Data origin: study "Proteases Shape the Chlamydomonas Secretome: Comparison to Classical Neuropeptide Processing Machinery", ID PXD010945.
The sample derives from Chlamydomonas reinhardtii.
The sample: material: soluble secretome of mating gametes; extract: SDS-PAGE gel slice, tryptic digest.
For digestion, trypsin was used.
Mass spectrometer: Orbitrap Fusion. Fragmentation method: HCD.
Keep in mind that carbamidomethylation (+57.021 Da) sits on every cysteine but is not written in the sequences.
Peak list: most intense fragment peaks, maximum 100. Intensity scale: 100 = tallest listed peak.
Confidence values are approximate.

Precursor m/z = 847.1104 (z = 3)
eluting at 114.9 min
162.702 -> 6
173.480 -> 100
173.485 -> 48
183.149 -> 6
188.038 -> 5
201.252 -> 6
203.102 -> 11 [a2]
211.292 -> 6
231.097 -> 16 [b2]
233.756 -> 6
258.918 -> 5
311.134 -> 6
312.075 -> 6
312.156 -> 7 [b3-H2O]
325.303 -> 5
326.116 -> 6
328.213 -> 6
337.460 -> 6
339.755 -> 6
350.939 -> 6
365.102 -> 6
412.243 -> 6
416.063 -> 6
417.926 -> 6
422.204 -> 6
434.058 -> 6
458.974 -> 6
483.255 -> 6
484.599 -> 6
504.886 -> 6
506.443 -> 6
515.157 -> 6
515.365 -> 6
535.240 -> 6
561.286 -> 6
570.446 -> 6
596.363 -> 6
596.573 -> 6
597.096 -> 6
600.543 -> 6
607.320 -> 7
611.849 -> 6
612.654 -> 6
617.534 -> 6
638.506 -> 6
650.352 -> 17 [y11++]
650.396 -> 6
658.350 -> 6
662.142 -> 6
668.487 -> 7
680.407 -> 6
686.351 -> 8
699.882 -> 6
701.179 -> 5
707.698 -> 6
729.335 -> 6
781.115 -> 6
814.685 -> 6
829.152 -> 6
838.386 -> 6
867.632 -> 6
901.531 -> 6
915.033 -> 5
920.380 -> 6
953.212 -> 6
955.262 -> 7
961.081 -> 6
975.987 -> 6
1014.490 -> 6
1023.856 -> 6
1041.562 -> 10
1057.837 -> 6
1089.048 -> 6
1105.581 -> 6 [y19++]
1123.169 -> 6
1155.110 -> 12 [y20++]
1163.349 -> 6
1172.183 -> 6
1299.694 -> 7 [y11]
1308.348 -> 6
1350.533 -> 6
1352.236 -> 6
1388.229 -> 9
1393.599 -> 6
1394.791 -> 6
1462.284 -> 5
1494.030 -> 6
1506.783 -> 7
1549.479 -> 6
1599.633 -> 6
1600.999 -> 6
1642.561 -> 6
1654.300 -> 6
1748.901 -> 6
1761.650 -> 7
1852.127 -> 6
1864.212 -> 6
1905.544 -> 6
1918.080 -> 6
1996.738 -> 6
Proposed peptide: TEVETM(ox)LLHGLPQEELQALMLK
Confidence: 0.60
Precursor neutral mass: 2538.309 Da